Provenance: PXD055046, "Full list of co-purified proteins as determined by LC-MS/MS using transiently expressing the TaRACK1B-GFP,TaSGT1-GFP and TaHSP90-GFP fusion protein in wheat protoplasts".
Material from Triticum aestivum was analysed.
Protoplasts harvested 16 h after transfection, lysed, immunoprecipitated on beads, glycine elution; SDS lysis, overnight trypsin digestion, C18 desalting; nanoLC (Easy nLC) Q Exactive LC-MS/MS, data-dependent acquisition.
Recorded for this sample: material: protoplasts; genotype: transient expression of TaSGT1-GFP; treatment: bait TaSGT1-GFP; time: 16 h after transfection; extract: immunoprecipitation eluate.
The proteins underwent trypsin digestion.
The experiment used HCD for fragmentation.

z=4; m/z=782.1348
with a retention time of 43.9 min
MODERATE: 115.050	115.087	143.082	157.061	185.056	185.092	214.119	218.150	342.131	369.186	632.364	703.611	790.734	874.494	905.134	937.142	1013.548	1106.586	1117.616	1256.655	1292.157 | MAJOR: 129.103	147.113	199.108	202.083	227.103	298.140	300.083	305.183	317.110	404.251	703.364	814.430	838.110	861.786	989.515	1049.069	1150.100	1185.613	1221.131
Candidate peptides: {"SNDPEAAAASDAPRPSTQELKDEILDVSAK": "99%"}
Monoisotopic mass: 3124.5160 Da; Backbone bonds with an ion: 18 of 29; Observed mass: 3124.510 Da; Stretches of unproven order: S1-N2, P4-E5, P13-L20, E23-I24, L25-D26
Annotated peaks: internal AA-28 115.087 | y1-18 129.103 | internal AA 143.082 | y1 147.113 | b2-17 185.056 | internal PS 185.092 | internal PE-28 199.108 | b2 202.083 | internal AAA 214.119 | y2 218.150 | internal PE 227.103 | internal PEA 298.140 | b3-17 300.083 | y3 305.183 | b3 317.110 | internal DPE 342.131 | y4 404.251 | y6 632.364 | y22(3+) 790.734 | y23(3+) 814.430 | y24(3+) 838.110 | y25(3+) 861.786 | y8 874.494 | y27(3+) 937.142 | y9 989.515 | y18(2+) 1013.548 | y19(2+) 1049.069 | y20(2+) 1106.586 | y10 1117.616 | y21(2+) 1150.100 | y22(2+) 1185.613 | y23(2+) 1221.131 | y24(2+) 1256.655 | y25(2+) 1292.157